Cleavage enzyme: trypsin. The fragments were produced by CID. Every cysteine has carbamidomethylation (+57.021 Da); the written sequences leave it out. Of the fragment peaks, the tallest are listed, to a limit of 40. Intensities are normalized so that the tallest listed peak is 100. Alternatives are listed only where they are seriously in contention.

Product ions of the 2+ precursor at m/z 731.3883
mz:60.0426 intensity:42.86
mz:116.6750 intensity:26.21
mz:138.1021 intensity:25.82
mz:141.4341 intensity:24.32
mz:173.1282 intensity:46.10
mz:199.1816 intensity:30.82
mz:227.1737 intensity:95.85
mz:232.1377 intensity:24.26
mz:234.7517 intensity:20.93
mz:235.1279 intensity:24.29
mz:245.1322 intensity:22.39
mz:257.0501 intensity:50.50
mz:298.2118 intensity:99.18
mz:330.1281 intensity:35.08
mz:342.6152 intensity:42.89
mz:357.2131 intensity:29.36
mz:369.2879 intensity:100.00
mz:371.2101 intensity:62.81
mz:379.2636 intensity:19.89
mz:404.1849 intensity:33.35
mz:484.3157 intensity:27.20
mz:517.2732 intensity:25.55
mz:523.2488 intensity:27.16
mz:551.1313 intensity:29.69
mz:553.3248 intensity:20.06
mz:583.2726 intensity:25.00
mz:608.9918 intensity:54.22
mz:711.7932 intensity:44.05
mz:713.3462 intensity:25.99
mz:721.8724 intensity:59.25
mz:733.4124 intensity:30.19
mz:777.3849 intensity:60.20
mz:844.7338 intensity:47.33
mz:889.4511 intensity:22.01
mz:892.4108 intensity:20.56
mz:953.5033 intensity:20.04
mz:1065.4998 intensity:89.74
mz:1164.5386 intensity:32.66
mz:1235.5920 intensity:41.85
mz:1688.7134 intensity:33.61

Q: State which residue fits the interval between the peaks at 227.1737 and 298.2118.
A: The distance between the peaks is 71.0381, which fits the residue mass of alanine (A), 71.0371.

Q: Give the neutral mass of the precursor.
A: Computed: 1460.762 Da. Method: (m/z − 1.00728) × 2.

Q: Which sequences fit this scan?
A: LLAVSSNPYLGDGR, 99%

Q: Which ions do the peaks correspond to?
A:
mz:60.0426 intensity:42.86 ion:none
mz:116.6750 intensity:26.21 ion:none
mz:138.1021 intensity:25.82 ion:none
mz:141.4341 intensity:24.32 ion:none
mz:173.1282 intensity:46.10 ion:none
mz:199.1816 intensity:30.82 ion:a2
mz:227.1737 intensity:95.85 ion:b2
mz:232.1377 intensity:24.26 ion:y2
mz:234.7517 intensity:20.93 ion:none
mz:235.1279 intensity:24.29 ion:none
mz:245.1322 intensity:22.39 ion:none
mz:257.0501 intensity:50.50 ion:none
mz:298.2118 intensity:99.18 ion:b3
mz:330.1281 intensity:35.08 ion:none
mz:342.6152 intensity:42.89 ion:none
mz:357.2131 intensity:29.36 ion:none
mz:369.2879 intensity:100.00 ion:none
mz:371.2101 intensity:62.81 ion:none
mz:379.2636 intensity:19.89 ion:b4-H2O
mz:404.1849 intensity:33.35 ion:y4
mz:484.3157 intensity:27.20 ion:b5
mz:517.2732 intensity:25.55 ion:y5
mz:523.2488 intensity:27.16 ion:none
mz:551.1313 intensity:29.69 ion:none
mz:553.3248 intensity:20.06 ion:b6-H2O
mz:583.2726 intensity:25.00 ion:none
mz:608.9918 intensity:54.22 ion:none
mz:711.7932 intensity:44.05 ion:none
mz:713.3462 intensity:25.99 ion:none
mz:721.8724 intensity:59.25 ion:none
mz:733.4124 intensity:30.19 ion:none
mz:777.3849 intensity:60.20 ion:y7
mz:844.7338 intensity:47.33 ion:none
mz:889.4511 intensity:22.01 ion:none
mz:892.4108 intensity:20.56 ion:none
mz:953.5033 intensity:20.04 ion:none
mz:1065.4998 intensity:89.74 ion:y10
mz:1164.5386 intensity:32.66 ion:y11
mz:1235.5920 intensity:41.85 ion:y12
mz:1688.7134 intensity:33.61 ion:none

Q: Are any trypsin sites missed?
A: Count: 0.